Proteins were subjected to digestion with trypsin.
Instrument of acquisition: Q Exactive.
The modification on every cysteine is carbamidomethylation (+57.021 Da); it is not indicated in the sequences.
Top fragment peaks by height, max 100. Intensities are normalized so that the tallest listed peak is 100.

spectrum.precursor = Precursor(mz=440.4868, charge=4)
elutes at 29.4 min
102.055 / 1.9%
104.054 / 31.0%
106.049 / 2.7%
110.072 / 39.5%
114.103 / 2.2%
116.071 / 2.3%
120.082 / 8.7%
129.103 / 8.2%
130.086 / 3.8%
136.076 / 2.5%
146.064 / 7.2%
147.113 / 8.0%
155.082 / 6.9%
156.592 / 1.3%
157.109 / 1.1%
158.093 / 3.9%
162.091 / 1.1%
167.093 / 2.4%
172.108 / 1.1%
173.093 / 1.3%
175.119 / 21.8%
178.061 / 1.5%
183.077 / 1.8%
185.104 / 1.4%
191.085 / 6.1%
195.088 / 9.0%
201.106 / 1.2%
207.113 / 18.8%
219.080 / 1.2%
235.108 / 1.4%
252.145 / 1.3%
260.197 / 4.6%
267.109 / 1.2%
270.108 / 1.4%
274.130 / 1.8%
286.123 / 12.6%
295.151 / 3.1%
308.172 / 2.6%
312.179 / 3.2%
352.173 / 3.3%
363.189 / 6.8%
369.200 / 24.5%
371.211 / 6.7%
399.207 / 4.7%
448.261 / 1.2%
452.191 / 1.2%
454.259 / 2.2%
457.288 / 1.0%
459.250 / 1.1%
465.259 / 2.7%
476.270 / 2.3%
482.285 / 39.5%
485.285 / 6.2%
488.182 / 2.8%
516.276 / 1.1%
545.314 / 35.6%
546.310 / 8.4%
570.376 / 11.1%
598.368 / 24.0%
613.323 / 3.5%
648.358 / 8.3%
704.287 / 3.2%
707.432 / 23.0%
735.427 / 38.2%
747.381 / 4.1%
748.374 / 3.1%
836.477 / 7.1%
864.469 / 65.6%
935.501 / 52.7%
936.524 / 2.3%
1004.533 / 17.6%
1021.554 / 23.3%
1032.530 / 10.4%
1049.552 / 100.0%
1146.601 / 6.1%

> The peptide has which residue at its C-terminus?
It is arginine (R).

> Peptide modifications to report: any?
No.

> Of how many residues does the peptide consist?
Residue count: 15.

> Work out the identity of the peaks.
| m/z | ion |
|---|---|
| 175.119 | y1 +R |
| 312.179 | y2 +H |
| 156.592 | y2^2 |
| 369.200 | y3 +G |
| 185.104 | y3^2 |
| 482.285 | y4 +L |
| 613.323 | y5 +M |
| 485.285 | b4 |
| 598.368 | b5 +L |
| 735.427 | b6 +H |
| 864.469 | b7 +E |
| 935.501 | b8 +A |
| 1049.552 | b9 +N |
| 1146.601 | b10 +P |
| 157.109 | y1-H2O |
| 158.093 | y1-NH3 |
| 295.151 | y2-NH3 |
| 352.173 | y3-NH3 |
| 465.259 | y4-NH3 |
| 459.250 | b8-H2O^2 |
| 1032.530 | b9-NH3 |
| 516.276 | b9-H2O^2 |
| 457.288 | a4 |
| 570.376 | a5 |
| 707.432 | a6 |
| 836.477 | a7 |
| 1021.554 | a9 |
| 167.093 | GH-CO internal |
| 195.088 | GH internal |
| 267.109 | HE internal |
| 308.172 | LGH internal |
| 399.207 | PMLG internal |
| 452.191 | HEAN internal |
| 102.055 | imm. E |
| 104.054 | imm. M |
| 110.072 | imm. H |

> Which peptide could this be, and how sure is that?
RVTQLHEANPMLGHR
Est. probability: 0.99

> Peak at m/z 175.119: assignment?
The ion y1 gives the peak at m/z 175.119; it corresponds to the last residue (R), charge 1+.